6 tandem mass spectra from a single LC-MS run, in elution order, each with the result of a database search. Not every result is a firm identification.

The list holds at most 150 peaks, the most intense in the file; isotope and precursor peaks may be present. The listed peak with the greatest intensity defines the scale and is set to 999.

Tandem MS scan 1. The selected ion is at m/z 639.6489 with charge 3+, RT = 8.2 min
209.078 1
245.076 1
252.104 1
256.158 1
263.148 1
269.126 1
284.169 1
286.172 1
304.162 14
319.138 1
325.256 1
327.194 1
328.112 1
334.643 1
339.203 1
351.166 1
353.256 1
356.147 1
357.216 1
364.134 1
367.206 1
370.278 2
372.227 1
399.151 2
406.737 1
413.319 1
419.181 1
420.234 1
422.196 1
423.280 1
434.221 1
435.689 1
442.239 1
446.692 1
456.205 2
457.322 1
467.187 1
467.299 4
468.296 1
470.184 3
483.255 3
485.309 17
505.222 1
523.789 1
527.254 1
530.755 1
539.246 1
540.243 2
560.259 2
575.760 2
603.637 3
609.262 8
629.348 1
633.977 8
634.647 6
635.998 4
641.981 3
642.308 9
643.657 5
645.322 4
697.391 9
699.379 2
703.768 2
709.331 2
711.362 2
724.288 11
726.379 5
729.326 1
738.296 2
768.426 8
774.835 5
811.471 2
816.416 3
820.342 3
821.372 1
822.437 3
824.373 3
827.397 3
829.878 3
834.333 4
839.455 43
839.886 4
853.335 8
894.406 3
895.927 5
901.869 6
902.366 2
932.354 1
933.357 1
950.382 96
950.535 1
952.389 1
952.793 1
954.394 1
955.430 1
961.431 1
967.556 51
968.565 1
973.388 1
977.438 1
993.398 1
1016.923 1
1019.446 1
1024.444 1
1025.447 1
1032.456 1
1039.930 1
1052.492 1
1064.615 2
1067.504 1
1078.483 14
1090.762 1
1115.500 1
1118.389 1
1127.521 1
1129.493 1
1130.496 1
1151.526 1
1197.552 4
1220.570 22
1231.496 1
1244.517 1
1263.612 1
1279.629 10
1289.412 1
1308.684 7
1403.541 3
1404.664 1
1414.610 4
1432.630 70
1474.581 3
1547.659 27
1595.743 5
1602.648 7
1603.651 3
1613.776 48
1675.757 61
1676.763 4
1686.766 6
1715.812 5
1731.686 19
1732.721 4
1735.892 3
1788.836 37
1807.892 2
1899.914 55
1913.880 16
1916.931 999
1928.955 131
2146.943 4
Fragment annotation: 304.162 (y2); 328.112 (internal-DPD); 353.256 (b3-NH3); 370.278 (b3); 399.151 (internal-DPDA); 420.234 (b8++); 456.205 (internal-KDPD); 467.187 (y7-NH3++); 467.299 (b4-H2O); 483.255 (internal-PDAAK); 485.309 (b4); 609.262 (y4); 633.977 (precursor-NH3+++); 697.391 (b6); 724.288 (y5); 768.426 (b7); 811.471 (a8); 822.437 (b8-NH3); 839.455 (b8); 853.335 (y6); 950.382 (y7); 950.535 (b9-NH3); 967.556 (b9); 968.565 (b9 M+1); 1064.615 (b10); 1078.483 (y8); 1308.684 (b12); 1414.610 (y12-H2O); 1432.630 (y12); 1547.659 (y13); 1613.776 (b14); 1675.757 (y14); 1676.763 (y14 M+1); 1788.836 (y15); 1916.931 (precursor)
Top hit: KIKDPDAAKPEDW(+3.99)DER (confidence 85%)
PTMs: oxidation to kynurenine on W13; Mass error: -1.4 ppm; Matched intensity: 78%; Bonds covered: 12 of 15

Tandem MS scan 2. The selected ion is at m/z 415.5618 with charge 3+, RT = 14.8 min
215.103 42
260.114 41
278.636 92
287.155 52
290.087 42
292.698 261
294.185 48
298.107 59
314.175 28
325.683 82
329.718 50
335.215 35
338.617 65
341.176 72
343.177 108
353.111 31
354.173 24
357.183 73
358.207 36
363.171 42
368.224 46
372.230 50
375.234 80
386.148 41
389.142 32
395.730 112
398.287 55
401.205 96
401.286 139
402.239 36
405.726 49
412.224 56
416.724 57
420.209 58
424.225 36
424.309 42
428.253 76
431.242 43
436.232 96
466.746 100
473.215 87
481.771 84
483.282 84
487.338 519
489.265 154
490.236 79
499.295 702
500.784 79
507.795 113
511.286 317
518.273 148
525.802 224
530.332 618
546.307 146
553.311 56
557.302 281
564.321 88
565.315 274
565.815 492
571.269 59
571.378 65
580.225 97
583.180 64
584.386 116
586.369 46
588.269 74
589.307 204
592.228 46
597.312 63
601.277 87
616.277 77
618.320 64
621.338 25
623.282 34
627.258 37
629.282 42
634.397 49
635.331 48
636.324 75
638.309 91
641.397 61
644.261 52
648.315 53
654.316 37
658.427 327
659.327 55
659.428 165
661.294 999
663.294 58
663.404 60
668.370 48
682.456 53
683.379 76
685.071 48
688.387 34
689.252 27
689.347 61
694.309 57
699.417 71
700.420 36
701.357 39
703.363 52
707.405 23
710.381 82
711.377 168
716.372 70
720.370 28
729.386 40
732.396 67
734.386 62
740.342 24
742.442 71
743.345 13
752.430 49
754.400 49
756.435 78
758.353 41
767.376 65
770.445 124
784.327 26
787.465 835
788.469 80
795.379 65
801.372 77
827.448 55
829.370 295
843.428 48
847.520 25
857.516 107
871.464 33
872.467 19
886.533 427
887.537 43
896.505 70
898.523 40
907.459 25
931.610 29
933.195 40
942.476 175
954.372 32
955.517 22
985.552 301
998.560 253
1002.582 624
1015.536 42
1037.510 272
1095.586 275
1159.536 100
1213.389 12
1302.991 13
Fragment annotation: 215.103 (a2); 292.698 (y5++); 398.287 (y3-H2O); 487.338 (y4); 518.273 (internal-VFRD); 584.386 (y5); 644.261 (b5-NH3); 661.294 (b5); 699.417 (y6); 700.420 (y6 M+1); 740.342 (b6-H2O); 758.353 (b6); 829.370 (b7); 942.476 (b8); 985.552 (y8-NH3); 1002.582 (y8)
Top hit: (+27.99)-DVFRDPALKR (confidence 70%)

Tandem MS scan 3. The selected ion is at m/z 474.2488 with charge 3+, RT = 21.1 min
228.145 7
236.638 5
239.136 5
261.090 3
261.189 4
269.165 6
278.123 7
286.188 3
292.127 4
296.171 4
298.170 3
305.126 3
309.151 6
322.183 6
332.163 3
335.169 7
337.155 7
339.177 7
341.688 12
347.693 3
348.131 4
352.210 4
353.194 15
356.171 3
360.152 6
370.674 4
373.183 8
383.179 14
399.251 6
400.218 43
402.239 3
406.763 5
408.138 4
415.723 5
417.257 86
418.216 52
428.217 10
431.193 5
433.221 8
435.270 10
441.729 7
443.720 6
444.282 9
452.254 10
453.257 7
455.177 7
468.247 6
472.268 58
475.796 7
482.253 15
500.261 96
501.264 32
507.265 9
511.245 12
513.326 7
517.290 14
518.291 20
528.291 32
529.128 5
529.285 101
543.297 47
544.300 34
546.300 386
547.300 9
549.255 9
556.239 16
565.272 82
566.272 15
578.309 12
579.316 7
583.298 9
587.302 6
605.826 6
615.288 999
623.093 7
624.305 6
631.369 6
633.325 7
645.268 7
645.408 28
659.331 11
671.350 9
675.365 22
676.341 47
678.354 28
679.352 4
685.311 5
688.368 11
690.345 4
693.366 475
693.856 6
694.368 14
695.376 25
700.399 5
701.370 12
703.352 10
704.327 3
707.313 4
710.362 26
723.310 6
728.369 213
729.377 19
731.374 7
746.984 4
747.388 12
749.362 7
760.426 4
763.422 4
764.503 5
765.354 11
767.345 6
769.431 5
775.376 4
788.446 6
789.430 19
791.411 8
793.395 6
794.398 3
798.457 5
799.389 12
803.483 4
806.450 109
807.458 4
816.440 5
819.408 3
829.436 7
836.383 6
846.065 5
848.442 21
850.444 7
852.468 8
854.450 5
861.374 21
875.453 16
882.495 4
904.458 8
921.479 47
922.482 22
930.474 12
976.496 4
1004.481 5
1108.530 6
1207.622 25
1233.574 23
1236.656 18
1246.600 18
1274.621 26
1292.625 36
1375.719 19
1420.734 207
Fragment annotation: 228.145 (a2); 286.188 (y2-NH3); 353.194 (b3); 356.171 (b6-NH3++); 417.257 (y3); 431.193 (internal-APFD); 468.247 (precursor-H2O+++); 472.268 (a4); 482.253 (b4-H2O); 500.261 (b4); 501.264 (b4 M+1); 528.291 (y4-H2O); 546.300 (y4); 547.300 (y4 M+1); 583.298 (y9++); 615.288 (b5); 675.365 (y5-H2O); 676.341 (y5-NH3); 693.366 (y5); 694.368 (y5 M+1); 710.362 (b6-H2O); 728.369 (b6); 729.377 (b6 M+1); 788.446 (y6-H2O); 789.430 (y6-NH3); 806.450 (y6); 807.458 (y6 M+1); 875.453 (b7); 904.458 (y7-NH3); 921.479 (y7); 922.482 (y7 M+1); 1004.481 (b8); 1274.621 (b10); 1420.734 (precursor)
Top hit: (+27.99)-RAPFDLFENRK (confidence 85%)
PTMs: formylation on the N-terminus; Mass error: -0.9 ppm; Matched intensity: 70%; Bonds covered: 8 of 10

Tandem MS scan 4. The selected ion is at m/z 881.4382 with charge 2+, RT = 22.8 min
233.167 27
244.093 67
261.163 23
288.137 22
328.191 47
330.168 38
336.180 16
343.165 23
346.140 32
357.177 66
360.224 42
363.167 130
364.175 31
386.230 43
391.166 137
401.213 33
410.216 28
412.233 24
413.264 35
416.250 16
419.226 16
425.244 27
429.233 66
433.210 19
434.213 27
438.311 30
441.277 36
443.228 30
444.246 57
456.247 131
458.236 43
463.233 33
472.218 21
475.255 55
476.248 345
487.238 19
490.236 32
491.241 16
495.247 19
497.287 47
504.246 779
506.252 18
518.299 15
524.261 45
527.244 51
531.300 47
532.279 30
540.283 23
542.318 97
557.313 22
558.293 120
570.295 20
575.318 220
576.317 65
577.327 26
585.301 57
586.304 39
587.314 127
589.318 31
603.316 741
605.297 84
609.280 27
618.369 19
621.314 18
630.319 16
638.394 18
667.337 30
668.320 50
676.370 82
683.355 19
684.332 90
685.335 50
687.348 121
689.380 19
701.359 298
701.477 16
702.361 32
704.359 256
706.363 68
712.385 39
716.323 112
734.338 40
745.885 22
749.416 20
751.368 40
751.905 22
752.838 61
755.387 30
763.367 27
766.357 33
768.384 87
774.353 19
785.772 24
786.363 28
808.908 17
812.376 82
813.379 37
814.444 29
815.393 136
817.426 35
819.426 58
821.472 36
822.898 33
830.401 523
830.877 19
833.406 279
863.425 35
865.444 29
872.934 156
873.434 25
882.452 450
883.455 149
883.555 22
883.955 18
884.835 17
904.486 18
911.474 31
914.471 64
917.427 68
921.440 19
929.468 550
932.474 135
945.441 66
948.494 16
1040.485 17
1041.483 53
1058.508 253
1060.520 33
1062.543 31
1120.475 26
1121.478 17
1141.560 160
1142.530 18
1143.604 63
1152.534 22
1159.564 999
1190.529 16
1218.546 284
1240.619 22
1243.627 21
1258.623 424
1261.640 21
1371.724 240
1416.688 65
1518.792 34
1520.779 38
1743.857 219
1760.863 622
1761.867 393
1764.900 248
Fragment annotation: 244.093 (b3); 330.168 (internal-VTE); 363.167 (a4); 391.166 (b4); 429.233 (internal-VTEV); 456.247 (y5-NH3); 475.255 (internal-DFLV); 476.248 (a5); 504.246 (b5); 570.295 (y7-NH3); 575.318 (a6); 576.317 (a6 M+1); 585.301 (b6-H2O); 586.304 (b6-H2O M+1); 587.314 (y7); 603.316 (b6); 621.314 (y13-NH3++); 676.370 (a7); 683.355 (y8-H2O); 684.332 (y8-NH3); 685.335 (y8-NH3 M+1); 701.359 (y8); 702.361 (y8 M+1); 704.359 (b7); 808.908 (y16-NH3++); 815.393 (b8-H2O); 830.401 (y9); 833.406 (b8); 872.934 (precursor-NH3++); 873.434 (precursor-NH3++ M+1); 911.474 (y10-H2O); 914.471 (b9-H2O); 929.468 (y10); 932.474 (b9); 1041.483 (y11-NH3); 1058.508 (y11); 1141.560 (y12-H2O); 1142.530 (y12-NH3); 1159.564 (y12); 1240.619 (y13-H2O); 1258.623 (y13); 1371.724 (y14); 1518.792 (y15); 1761.867 (precursor)
Top hit: GADFLVTEVENGGS(-18.01)LGSK (confidence 40%); or GADFLVTEVENGGSLGS(-18.01)K (confidence 40%)

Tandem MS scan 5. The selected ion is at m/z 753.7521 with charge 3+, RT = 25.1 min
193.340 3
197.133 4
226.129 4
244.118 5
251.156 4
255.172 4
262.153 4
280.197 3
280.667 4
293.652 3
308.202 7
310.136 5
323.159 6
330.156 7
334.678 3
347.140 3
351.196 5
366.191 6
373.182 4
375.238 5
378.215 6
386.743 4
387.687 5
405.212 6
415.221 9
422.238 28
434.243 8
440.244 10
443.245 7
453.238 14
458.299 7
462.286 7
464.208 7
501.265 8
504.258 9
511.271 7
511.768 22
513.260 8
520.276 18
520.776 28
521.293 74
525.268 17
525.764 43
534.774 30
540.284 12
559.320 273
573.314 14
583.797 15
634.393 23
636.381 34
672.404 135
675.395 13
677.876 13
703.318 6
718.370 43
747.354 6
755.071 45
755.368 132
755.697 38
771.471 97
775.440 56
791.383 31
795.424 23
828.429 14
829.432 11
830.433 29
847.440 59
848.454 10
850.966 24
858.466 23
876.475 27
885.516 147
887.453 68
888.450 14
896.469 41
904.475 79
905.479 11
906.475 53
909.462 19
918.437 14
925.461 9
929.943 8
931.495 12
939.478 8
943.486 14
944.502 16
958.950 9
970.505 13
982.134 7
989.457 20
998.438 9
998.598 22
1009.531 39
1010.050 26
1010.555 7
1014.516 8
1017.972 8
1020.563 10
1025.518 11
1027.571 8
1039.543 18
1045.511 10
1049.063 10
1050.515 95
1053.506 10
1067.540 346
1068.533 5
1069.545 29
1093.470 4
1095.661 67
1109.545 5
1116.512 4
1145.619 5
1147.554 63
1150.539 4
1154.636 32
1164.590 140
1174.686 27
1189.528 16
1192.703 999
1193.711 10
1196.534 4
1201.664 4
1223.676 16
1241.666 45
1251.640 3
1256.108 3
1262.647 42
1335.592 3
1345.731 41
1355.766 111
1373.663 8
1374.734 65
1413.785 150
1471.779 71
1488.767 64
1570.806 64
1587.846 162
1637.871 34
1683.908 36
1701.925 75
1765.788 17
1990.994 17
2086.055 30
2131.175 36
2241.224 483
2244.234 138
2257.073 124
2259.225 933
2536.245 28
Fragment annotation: -
Top hit: unidentified

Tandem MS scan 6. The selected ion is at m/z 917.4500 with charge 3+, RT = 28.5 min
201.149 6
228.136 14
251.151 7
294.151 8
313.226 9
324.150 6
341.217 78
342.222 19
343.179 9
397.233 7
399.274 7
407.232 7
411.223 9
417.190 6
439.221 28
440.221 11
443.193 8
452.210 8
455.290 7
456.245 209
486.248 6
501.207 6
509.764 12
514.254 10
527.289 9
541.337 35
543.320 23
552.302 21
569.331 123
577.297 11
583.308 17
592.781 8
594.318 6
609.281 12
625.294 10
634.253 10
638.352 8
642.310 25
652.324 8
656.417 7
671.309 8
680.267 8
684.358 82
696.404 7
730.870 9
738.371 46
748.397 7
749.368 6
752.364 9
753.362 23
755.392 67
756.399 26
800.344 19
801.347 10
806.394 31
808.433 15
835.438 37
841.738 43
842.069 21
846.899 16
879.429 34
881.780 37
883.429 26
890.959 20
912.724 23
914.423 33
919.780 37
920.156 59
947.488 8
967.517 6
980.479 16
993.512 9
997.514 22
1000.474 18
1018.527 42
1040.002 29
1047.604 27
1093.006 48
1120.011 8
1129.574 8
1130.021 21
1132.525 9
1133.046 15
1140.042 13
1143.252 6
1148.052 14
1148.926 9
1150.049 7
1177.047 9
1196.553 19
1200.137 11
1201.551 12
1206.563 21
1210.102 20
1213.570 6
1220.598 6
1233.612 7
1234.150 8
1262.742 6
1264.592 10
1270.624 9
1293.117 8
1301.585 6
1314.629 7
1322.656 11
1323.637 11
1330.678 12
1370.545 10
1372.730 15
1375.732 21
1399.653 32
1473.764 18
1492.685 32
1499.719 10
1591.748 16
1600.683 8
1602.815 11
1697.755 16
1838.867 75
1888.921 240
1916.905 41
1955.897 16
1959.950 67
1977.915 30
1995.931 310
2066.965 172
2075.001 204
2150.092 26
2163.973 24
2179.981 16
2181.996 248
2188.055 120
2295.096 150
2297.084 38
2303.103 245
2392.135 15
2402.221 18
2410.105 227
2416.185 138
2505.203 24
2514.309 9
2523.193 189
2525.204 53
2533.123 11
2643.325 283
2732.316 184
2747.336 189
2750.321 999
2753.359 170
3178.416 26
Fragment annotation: -
Top hit: no peptide assigned

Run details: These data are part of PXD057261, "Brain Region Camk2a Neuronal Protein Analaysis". Source species: Mus musculus. The sample: extract: BONCAT-labelled protein enrichment (DBCO beads). Digestion protease: trypsin. Data acquired on timsTOF Pro.